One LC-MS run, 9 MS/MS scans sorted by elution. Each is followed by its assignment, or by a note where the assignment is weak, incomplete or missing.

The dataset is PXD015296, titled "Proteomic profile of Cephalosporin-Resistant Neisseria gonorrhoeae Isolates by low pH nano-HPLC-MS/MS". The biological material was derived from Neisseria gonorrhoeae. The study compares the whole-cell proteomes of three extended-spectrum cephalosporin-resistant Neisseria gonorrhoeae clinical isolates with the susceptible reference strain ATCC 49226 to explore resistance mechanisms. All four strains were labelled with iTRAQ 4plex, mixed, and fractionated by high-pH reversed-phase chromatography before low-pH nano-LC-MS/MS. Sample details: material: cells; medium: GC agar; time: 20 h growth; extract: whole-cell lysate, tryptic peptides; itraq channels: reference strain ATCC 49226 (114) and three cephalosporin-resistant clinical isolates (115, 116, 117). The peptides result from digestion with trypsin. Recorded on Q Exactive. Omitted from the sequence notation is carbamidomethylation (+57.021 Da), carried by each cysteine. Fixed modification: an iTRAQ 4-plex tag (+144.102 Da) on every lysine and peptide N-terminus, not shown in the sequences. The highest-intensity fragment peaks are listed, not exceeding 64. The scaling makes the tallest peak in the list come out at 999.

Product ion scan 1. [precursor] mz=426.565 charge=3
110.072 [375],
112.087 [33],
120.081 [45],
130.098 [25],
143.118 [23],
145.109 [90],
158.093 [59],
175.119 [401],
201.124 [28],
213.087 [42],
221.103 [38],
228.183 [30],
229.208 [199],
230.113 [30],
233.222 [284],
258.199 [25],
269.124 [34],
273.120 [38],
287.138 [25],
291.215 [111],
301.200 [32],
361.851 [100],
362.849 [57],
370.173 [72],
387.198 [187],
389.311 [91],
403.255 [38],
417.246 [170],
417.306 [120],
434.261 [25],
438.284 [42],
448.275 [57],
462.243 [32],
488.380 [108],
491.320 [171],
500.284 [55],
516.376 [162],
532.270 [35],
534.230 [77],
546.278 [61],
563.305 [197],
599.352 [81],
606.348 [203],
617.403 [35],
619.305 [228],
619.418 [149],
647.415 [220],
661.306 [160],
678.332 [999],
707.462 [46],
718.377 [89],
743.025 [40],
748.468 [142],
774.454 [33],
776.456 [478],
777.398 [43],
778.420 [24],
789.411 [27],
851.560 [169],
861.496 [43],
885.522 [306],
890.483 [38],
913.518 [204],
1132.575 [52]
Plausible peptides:
#1 FRDDVLPDR via the M+1 peak	very high, 99%
Peaks accounted for: 112.09 imm. R-NH3, 120.08 imm. F, 145.11 cleaved tag, 158.09 y1-NH3, 175.12 y1, 273.12 y2-NH3, 370.17 y3-NH3, 387.20 y3, 448.28 b2, 500.28 y4, 546.28 b3-NH3, 563.31 b3, 599.35 y5, 661.31 b4-NH3, 678.33 b4, 777.40 b5, 890.48 b6

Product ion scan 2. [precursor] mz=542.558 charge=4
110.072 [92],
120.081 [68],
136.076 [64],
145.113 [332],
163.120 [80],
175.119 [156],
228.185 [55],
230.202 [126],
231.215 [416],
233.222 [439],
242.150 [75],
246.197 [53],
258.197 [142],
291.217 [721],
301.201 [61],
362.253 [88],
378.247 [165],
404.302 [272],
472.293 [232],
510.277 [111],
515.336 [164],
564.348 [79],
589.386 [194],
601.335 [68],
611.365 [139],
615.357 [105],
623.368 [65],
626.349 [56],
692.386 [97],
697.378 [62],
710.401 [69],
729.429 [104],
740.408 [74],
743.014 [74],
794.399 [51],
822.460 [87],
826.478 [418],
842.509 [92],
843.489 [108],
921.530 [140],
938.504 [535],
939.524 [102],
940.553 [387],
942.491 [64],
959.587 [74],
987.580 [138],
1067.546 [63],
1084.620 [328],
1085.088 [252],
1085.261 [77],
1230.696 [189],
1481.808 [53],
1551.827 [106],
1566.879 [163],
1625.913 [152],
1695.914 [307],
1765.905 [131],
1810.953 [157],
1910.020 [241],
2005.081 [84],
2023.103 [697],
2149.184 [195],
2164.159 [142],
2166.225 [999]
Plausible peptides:
#1 LVDENKLEPTEGQIK and a sodium ion in place of a proton (+21.982 Da), position not fixed by the fragments	high, 90%
Peaks accounted for: 230.20 a1, 258.20 b1, 291.22 y1, 404.30 y2, 472.29 b3, 515.34 y3-NH3, 589.39 y4, 601.34 b4, 615.36 b8++, 740.41 y5, 938.50 y7, 959.59 a6, 987.58 b6, 1067.55 y8, 1566.88 y11, 1695.91 y12, 1810.95 y13, 1910.02 y14

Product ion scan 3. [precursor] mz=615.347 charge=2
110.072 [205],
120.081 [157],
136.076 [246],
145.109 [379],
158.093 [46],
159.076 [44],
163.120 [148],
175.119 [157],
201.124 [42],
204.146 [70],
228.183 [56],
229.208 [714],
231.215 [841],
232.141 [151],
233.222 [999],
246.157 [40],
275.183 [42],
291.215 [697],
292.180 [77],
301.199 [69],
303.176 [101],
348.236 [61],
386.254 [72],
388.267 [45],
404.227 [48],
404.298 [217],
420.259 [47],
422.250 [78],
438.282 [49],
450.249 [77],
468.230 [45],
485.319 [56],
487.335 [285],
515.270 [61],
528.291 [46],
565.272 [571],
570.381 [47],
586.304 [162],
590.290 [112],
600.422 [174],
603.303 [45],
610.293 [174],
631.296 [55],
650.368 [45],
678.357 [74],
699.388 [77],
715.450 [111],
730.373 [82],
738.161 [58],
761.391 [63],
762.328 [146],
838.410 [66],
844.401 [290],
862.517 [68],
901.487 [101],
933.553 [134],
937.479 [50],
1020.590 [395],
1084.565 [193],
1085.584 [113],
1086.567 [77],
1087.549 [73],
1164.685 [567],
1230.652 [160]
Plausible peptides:
#1 SAFDIM(+15.99)LK via the M+1 peak	very high, 99%
Peaks accounted for: 120.08 imm. F, 145.11 cleaved tag, 204.15 a1, 232.14 b1, 275.18 a2, 291.22 y1, 303.18 b2, 404.30 y2, 422.25 a3, 450.25 b3, 487.34 y3-CH4SO, 565.27 b4, 600.42 y4-CH4SO, 678.36 b5, 715.45 y5-CH4SO, 761.39 b6-CH4SO, 862.52 y6-CH4SO, 933.55 y7-CH4SO

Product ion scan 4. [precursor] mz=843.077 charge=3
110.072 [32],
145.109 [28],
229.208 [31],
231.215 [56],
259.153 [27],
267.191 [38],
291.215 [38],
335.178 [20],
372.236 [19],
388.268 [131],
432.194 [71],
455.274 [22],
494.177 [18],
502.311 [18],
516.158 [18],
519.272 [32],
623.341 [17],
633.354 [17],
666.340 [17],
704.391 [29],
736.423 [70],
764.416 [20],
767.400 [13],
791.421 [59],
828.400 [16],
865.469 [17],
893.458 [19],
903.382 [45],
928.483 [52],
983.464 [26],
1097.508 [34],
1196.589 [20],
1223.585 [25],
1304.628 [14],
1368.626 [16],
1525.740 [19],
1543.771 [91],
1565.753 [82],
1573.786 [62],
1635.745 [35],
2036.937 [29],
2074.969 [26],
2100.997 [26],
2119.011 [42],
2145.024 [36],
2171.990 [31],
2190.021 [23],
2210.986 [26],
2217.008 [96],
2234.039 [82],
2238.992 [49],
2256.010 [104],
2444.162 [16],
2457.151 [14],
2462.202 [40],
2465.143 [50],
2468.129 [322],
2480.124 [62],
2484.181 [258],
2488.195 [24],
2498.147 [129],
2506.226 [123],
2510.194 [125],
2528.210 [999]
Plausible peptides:
#1 NLM(+15.99)FTTDNVGDVMHSAMNPK via the M+1 peak	very high, 99%
Peaks accounted for: 110.07 imm. H, 145.11 cleaved tag, 259.15 b1, 291.22 y1, 372.24 b2, 388.27 y2, 455.27 b3-CH4SO, 502.31 y3, 519.27 b3, 633.35 y4, 666.34 b4, 704.39 y5, 791.42 y6, 928.48 y7, 983.46 b7, 1097.51 b8, 1304.63 b11-CH4SO, 1368.63 b11, 1525.74 y13-H2O, 2171.99 b19-CH4SO

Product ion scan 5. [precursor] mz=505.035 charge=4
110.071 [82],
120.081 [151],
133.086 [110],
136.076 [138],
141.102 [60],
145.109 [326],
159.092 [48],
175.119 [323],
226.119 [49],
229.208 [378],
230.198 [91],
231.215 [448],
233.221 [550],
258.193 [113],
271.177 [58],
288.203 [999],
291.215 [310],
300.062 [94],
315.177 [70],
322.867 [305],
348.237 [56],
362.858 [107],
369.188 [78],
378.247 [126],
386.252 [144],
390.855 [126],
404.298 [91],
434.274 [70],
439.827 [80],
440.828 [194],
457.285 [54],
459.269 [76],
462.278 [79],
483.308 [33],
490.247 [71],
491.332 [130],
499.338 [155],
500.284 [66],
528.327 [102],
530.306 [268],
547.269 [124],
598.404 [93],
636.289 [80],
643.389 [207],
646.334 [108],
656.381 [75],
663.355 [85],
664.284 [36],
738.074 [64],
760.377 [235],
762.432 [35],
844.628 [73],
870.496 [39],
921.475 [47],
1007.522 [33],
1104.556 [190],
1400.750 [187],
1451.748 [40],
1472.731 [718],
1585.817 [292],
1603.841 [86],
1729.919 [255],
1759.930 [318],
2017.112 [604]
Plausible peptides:
#1 LPAGLSSEVLLDRPDIR, carrying a sodium ion in place of a proton (+21.982 Da) at an undetermined site	low, 40%
Peaks accounted for: 145.11 cleaved tag, 175.12 y1, 226.12 int. PAG, 230.20 a1, 258.19 b1, 271.18 y2-NH3, 288.20 y2, 369.19 int. DRP, 483.31 b4, 500.28 y4, 656.38 y5, 921.48 b8, 1729.92 b15, 1759.93 y16, 2017.11 prec

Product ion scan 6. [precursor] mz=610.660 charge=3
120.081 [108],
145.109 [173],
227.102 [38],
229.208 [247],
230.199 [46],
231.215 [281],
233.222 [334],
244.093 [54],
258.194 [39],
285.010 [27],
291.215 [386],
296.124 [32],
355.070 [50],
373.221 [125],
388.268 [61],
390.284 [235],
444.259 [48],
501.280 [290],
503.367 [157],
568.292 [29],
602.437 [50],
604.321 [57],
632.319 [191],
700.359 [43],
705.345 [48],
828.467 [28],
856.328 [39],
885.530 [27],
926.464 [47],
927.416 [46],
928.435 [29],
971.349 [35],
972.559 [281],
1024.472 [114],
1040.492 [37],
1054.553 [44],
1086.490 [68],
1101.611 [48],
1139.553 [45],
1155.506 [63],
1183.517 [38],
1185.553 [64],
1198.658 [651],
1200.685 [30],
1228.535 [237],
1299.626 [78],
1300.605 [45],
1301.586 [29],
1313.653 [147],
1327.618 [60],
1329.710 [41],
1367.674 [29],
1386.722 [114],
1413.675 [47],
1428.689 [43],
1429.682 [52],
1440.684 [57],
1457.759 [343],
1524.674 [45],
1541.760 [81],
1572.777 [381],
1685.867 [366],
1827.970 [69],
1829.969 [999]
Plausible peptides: no peptide assigned

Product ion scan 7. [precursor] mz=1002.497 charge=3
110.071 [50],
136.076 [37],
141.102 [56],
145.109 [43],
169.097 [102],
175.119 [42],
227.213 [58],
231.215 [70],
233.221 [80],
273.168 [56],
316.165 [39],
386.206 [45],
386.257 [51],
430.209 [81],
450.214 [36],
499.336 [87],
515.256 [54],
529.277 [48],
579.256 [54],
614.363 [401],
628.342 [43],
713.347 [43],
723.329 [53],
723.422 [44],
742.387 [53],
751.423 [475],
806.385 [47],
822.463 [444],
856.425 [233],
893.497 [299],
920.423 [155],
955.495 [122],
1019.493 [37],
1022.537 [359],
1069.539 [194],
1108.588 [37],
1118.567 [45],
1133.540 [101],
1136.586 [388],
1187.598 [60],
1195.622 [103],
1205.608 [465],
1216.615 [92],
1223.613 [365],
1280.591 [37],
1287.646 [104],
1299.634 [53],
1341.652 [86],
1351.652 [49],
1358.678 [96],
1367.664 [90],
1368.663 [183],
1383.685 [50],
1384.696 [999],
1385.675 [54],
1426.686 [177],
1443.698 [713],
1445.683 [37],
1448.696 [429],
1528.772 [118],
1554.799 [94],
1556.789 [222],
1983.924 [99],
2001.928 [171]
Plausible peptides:
#1 QLLDHAAENSYGLPAFNVNNLEQM(+15.99)R via the M+1 peak	very high, 99%
Peaks accounted for: 110.07 imm. H, 136.08 imm. Y, 141.10 int. PA-CO, 145.11 cleaved tag, 169.10 int. PA, 175.12 y1, 273.17 b1, 316.17 int. PAF, 386.26 b2, 430.21 int. PAFN, 450.21 y3, 499.34 b3, 515.26 y4-CH4SO, 529.28 int. PAFNV, 579.26 y4, 614.36 b4, 628.34 y5-CH4SO, 713.35 b12-H2O++, 742.39 y6-CH4SO, 751.42 b5, 806.39 y6, 822.46 b6, 856.43 y7-CH4SO, 893.50 b7, 920.42 y7, 955.50 y8-CH4SO, 1019.49 y8, 1022.54 b8, 1069.54 y9-CH4SO, 1108.59 a9, 1118.57 b9-H2O, 1133.54 y9, 1136.59 b9, 1195.62 a10, 1205.61 b10-H2O, 1216.62 y10-CH4SO, 1223.61 b10, 1280.59 y10, 1287.65 y11-CH4SO, 1351.65 y11, 1368.66 b11-H2O, 1384.70 y12-CH4SO, 1426.69 b12-NH3, 1443.70 b12, 1448.70 y12, 1554.80 y14-CH4SO, 1556.79 b13

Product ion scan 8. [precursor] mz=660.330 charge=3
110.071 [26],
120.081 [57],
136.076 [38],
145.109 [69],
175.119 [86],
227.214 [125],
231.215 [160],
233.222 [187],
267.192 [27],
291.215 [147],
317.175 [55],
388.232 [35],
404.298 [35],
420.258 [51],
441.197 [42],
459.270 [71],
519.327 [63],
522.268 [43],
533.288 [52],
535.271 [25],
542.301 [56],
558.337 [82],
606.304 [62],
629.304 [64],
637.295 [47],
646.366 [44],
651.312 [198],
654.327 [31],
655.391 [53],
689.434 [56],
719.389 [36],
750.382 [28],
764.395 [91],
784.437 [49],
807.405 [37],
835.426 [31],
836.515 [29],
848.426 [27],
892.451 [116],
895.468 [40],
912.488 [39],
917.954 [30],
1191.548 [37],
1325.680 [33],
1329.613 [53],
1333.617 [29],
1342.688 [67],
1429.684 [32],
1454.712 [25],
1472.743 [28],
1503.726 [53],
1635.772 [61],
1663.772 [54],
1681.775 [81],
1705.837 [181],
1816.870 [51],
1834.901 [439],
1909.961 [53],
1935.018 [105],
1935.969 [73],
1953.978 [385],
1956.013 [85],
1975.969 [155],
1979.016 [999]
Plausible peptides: no peptide assigned

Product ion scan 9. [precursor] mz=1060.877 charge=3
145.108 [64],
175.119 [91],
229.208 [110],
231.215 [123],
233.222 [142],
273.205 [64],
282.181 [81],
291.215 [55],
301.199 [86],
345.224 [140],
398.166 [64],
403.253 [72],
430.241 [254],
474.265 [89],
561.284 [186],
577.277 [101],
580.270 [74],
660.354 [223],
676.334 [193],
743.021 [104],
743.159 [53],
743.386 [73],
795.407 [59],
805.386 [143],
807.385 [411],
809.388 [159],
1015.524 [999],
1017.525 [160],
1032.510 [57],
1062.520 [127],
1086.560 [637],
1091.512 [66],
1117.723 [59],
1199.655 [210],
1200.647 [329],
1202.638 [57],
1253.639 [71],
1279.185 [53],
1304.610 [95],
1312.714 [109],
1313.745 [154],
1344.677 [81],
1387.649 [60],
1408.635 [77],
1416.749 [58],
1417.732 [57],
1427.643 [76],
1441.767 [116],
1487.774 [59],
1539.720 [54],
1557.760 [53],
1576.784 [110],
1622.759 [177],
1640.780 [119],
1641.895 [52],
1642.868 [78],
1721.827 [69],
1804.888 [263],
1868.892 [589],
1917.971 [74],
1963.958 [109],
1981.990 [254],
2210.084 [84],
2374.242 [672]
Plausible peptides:
#1 GVEMVM(+15.99)PGENVTITVELIAPIAMEEGLR with a sodium ion in place of a proton (+21.982 Da) (unlocalised)	moderate, 75%
#2 GVEM(+15.99)VMPGENVTITVELIAPIAMEEGLR with a sodium ion in place of a proton (+21.982 Da) (unlocalised)	very low, 15%
The doubt is over which residue is modified.
Peaks accounted for (first sequence): 145.11 cleaved tag, 175.12 y1, 273.21 a2, 282.18 int. IAP, 301.20 b2, 345.22 y3, 430.24 b3, 474.27 y4, 561.28 b4, 660.35 b5, 743.39 b6-CH4SO, 805.39 y7, 807.39 b6, 1015.52 y9, 1086.56 y10, 1199.66 y11, 1312.71 y12, 1408.64 b12-H2O, 1441.77 y13, 1539.72 b13, 1576.78 b14-CH4SO, 1622.76 b14-H2O, 1640.78 b14, 1641.90 y15, 1721.83 b15-H2O, 1804.89 b16-CH4SO, 1868.89 b16, 1917.97 b17-CH4SO, 1963.96 b17-H2O, 1981.99 b17, 2374.24 y22